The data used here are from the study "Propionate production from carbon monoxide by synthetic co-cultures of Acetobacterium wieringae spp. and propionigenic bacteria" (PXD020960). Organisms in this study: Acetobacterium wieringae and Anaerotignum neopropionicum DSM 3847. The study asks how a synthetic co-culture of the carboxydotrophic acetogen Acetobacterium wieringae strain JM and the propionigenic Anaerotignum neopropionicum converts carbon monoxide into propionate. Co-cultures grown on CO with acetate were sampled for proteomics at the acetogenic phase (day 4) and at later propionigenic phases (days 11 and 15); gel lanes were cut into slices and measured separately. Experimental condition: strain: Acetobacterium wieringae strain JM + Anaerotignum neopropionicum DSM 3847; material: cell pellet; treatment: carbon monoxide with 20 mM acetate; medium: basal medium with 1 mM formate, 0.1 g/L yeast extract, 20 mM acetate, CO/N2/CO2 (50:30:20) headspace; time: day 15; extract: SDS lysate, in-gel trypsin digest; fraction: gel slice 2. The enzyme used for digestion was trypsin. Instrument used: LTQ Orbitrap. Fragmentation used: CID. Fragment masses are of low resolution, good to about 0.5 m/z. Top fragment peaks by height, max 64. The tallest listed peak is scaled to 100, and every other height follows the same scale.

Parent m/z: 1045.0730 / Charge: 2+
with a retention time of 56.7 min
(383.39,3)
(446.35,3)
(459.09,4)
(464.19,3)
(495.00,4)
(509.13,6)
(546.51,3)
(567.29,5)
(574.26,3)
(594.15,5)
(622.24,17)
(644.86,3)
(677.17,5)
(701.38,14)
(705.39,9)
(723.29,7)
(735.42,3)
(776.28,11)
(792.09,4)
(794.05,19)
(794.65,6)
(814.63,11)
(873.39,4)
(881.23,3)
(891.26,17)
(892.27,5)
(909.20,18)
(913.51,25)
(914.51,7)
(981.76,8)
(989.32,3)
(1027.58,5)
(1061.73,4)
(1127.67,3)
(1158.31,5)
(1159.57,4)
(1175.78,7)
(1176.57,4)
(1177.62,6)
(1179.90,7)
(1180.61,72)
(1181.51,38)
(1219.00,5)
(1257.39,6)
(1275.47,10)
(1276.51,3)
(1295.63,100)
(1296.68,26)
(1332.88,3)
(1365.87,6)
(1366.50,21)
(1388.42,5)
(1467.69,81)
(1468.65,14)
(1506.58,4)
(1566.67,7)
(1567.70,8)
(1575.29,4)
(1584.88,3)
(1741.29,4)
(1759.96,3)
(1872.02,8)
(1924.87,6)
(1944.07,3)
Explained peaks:
| m/z | ion |
|---|---|
| 701.38 | y7 |
| 814.63 | y8 |
| 913.51 | y9 |
| 1180.61 | y12 |
| 1295.63 | y13 |
| 1366.50 | y14 |
| 1467.69 | y15 |
| 1566.67 | y16 |
| 622.24 | b5 |
| 723.29 | b6 |
| 794.05 | b7 |
| 909.20 | b8 |
| 1275.47 | b12 |
| 1388.42 | b13 |
| 1872.02 | b18 |
| 705.39 | b6-18 |
| 776.28 | b7-18 |
| 891.26 | b8-18 |
| 1158.31 | b11-18 |
| 1257.39 | b12-18 |
| 1924.87 | b19-18 |
| 495.00 | a4 |
| 594.15 | a5 |
| 881.23 | a8 |
| 892.27 | b8-18 isotope |
| 914.51 | y9 isotope |
| 1181.51 | y12 isotope |
| 1276.51 | b12 isotope |
| 1296.68 | y13 isotope |
| 1468.65 | y15 isotope |
| 1567.70 | y16 isotope |
Proposed peptides:
  IYDMVTADPAVVLGEIALAK, very strong
Modifications: none | Theoretical neutral mass: 2088.1177 Da | Mass error: +6.6 ppm | From protein: Flavo-diiron protein FprA1 (fprA1, A0A136WHT4) | Location: 287-306 | Observed mass: 2088.131 Da | Order taken from the database: I1-M4, P9-V11, G14-L18, A19-K20